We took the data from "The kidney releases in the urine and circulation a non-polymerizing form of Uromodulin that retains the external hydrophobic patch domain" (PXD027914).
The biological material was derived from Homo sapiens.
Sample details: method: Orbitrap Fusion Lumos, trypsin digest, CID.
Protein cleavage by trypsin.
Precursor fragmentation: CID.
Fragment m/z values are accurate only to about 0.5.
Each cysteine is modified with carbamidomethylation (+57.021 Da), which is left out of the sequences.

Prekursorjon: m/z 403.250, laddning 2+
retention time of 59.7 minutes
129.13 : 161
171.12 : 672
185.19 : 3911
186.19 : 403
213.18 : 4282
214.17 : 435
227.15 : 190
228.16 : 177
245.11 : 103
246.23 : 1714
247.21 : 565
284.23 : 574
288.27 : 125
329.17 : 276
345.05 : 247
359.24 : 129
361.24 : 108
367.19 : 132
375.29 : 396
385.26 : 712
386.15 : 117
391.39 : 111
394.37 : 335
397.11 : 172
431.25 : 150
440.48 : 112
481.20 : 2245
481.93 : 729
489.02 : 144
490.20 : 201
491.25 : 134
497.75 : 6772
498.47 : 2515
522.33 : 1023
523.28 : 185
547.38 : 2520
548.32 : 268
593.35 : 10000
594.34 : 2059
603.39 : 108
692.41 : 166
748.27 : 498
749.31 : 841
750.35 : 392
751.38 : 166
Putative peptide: LVAFSLR [near certain, 98%]
Mods: none; Monoisotopic mass: 804.4858 Da; Backbone bonds with an ion: 4 of 6; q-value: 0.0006; Protein's organism: Homo sapiens; Measured neutral mass: 804.485 Da
Marked peaks:
288.27  y2
375.29  y3
522.33  y4
593.35  y5
213.18  b2
284.23  b3
185.19  a2
394.37  precursor-H2O(2+)
523.28  y4 iso1
594.34  y5 iso1